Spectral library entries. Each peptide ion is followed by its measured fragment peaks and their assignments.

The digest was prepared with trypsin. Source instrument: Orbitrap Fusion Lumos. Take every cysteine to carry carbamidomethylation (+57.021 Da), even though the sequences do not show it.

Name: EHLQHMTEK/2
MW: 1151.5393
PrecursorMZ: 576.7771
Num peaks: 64
110.071 137 immonium H
129.102 250 y1-18
130.086 143 y1-17
147.112 286 y1
166.060 75
176.081 35
221.103 314
223.155 32 HL-28 internal
239.113 109 a2
240.135 59
249.098 832 b2-18
250.081 102
251.150 45 HL internal
258.144 175 y2-18
266.124 41 QH internal
267.108 727 b2
269.106 75 HM internal
276.155 128 y2
334.186 44
362.181 219 b3-18
370.153 32 HMT internal
377.202 287 y3
379.207 154 HLQ internal
380.192 309 b3
397.167 44 QHM internal
407.202 29
481.182 46
490.238 223 b4-18
499.196 42 HMTE internal
503.250 31 y8-18^2
508.244 380
558.766 74
559.260 115
559.755 60
599.302 88
610.242 36
611.302 31
617.314 57 a5
627.297 247 b5-18
645.302 548 y5
645.315 32 b5
722.328 41
730.341 35
738.326 39
740.337 80
755.348 128 y6-18
756.335 250 y6-17
758.342 107 b6-18
773.359 325 y6
776.351 99 b6
841.374 207
851.404 39
859.385 192 b7-18
868.429 96 y7-18
877.395 119 b7
886.443 828 y7
970.418 90
988.427 161 b8-18
1006.435 88 b8
1006.455 62
1023.501 468 y8
1098.506 48
1134.533 999
1152.542 564 p
Certainty: confident, 99%

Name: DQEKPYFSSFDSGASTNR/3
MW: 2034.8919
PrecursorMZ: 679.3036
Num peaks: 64
120.081 801 immonium F
129.066 39 GA internal
129.102 134
133.061 146
136.075 42 immonium Y
175.071 54 SS internal
175.119 103 y1
203.066 39 DS internal
207.113 153 FS-28 internal
216.098 47 a2
226.082 41 b2-18
227.066 76 b2-17
233.127 82 PY-28 internal
235.107 99 FS internal
240.134 75 EK-18 internal
244.092 254 b2
258.145 37 EK internal
261.123 134 PY internal
263.102 107 FD internal
272.135 52 y2-17
304.129 47
350.133 91 SFD internal
354.139 84
373.134 170 b3
390.208 92 y3
408.193 107 PYF internal
437.250 38
477.242 404 y4
495.222 61 PYFS internal
536.289 49 KPYF internal
548.278 276 y5
588.272 40 y6-17
605.299 678 y6
665.323 68
674.323 61 y7-18
675.311 44 y7-17
692.331 999 y7
715.337 43
761.345 149 b6
789.344 225 y8-18
802.367 145
807.357 957 y8
821.374 37
844.357 41
873.405 142
880.424 80 a7
908.416 156 b7
936.419 43 y9-18
954.424 238 y9
977.438 75 b8-18
986.486 40
995.445 65 b8
1023.448 53 y10-18
1041.460 149 y10
1043.511 107
1064.462 164 b9-18
1082.480 134 b9
1101.485 53
1128.487 104 y11
1275.561 48 y12
1321.624 59
1338.644 121
1357.699 76
1535.667 40 y14
Certainty: confident, 99%